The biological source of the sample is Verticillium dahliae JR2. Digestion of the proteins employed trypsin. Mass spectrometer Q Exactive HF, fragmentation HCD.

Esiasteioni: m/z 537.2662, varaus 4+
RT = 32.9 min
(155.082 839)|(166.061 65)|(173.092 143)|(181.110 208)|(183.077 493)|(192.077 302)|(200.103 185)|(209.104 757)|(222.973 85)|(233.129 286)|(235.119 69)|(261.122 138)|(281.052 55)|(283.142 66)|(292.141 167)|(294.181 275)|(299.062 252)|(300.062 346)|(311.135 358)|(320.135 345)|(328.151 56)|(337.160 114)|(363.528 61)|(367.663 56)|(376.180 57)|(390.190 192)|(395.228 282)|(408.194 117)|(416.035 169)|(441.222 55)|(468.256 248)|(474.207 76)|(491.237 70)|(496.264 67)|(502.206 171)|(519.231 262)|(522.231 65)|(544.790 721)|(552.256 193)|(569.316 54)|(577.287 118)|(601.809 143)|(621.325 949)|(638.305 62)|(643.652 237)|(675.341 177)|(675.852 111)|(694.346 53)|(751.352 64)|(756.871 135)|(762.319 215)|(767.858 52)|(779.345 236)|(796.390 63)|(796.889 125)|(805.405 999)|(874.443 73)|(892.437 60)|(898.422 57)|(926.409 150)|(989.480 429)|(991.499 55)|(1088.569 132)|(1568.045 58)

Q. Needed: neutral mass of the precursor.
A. M = (m/z − 1.00728) × 4 = 2145.036 Da.

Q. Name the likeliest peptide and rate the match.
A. EAQAHPYFNPVRDPETFK 99%

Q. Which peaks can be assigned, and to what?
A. {"y2": 294.18, "y3": 395.23, "y5": 621.33, "y8++": 496.26, "y9": 1088.57, "y9++": 544.79, "y9+++": 363.53, "y10++": 601.81, "y11++": 675.34, "y12++": 756.87, "y13++": 805.41, "y7-H2O": 874.44, "y13-H2O++": 796.39, "y13-NH3++": 796.89, "b2-H2O": 183.08, "b3-H2O": 311.14, "b5-H2O": 519.23, "b7-H2O": 779.35, "b8-H2O": 926.41, "a2": 173.09, "int AH-CO": 181.11, "int AQ": 200.10, "int AH": 209.10, "int PY-CO": 233.13, "int HP": 235.12, "int PY": 261.12, "int PET": 328.15, "int QAH": 337.16, "int PVRD": 468.26, "int PYFN": 522.23, "int PVRDPE": 694.35}